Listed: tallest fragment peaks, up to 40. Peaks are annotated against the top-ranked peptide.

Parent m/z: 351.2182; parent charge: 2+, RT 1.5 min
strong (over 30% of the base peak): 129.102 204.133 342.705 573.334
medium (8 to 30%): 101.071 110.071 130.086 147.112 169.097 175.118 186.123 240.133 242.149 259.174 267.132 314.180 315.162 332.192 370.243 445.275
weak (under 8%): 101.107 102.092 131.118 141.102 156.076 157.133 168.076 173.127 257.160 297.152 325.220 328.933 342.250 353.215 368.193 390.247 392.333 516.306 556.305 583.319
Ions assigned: 129.102 y1-H2O, 573.334 y6, 342.705 p-NH3 2+, 204.133 y2, 147.112 y1, 332.192 y3, 315.162 y3-NH3, 130.086 y1-NH3, 242.149 int(IQ), 186.123 b2, 314.180 y3-H2O, 169.097 b2-NH3, 240.133 b3-NH3, 370.243 b4, 445.275 y4, 101.071 imm(Q), 556.305 y6-NH3, 101.107 a1, 516.306 y5, 342.250 a4, 353.215 b4-NH3, 257.160 b3
Candidates:
  KGAIQGK [firm]
Calculated monoisotopic mass: 700.4232 Da
Precursor mass error: -1.9 ppm
Intensity explained: 78%
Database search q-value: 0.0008
Protein: Ecm33 protein (DASC09_057350, A0AAV5QUL4)
Neutral mass: 700.422 Da
Stretches of unproven order: none

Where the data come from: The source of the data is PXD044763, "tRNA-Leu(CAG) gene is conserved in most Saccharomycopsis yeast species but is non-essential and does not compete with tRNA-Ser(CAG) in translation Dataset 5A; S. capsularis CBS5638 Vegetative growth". This one is from Saccharomycopsis capsularis. Sample conditions: strain: CBS5638; material: cells; time: 3 days (vegetative growth); medium: YPD agar. Protease: trypsin. Spectra from Q Exactive, fragmentation method HCD.